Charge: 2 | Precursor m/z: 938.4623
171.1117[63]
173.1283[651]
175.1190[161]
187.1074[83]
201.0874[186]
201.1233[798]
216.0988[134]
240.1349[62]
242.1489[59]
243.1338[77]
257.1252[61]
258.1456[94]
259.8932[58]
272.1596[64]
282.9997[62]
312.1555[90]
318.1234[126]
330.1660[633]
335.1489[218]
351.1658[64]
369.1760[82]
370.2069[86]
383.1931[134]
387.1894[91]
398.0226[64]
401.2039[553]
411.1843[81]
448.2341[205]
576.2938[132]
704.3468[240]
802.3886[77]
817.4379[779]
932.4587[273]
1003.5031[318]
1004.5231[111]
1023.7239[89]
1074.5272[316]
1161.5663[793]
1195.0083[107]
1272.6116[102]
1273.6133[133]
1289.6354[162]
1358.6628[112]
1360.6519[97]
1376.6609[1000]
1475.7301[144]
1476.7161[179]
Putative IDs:
  SLEAVSQSAADIQQIC[Carbamidomethyl]R (firm)
Modified residues: carbamidomethylation on C16
Molecular formula: C76H130N24O29S
Share of listed intensity explained: 90%
Bonds covered: 15 of 16
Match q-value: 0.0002
Protein match: Large ribosomal subunit protein uL6 alpha-beta domain-containing protein (MMYC01_203019, A0A175W821)
Measured neutral mass: 1874.910 Da
Order not shown by the fragments: S1-L2
Annotation: 175.1190 (y1), 335.1489 (y2), 448.2341 (y3), 576.2938 (y4), 704.3468 (y5), 817.4379 (y6), 932.4587 (y7), 1003.5031 (y8), 1074.5272 (y9), 1161.5663 (y10), 1289.6354 (y11), 1376.6609 (y12), 1475.7301 (y13), 201.1233 (b2), 330.1660 (b3), 401.2039 (b4), 802.3886 (b8), 318.1234 (y2-NH3), 1272.6116 (y11-NH3), 1358.6628 (y12-H2O), 312.1555 (b3-H2O), 383.1931 (b4-H2O), 173.1283 (a2), 171.1117 (internal AV), 187.1074 (internal VS), 201.0874 (internal EA), 216.0988 (internal SQ), 240.1349 (internal AVS-H2O), 242.1489 (internal IQ), 243.1338 (internal LE), 257.1252 (internal QQ), 258.1456 (internal AVS), 370.2069 (internal IQQ), 387.1894 (internal EAVS), 1273.6133 (y11-NH3 isotope)

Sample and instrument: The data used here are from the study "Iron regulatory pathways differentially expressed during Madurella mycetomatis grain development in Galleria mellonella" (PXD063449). The material is from Madurella mycetomatis. The sample: strain: MM55; material: mycelia; treatment: iron limitation; time: 7 days; medium: iron-deplete yeast nitrogen base with glucose and glutamine, pH 6.5; extract: SDS lysate, FASP tryptic digest. The protein sample was treated with trypsin for digestion. Peptides were fragmented with HCD and the spectra were recorded on Q Exactive.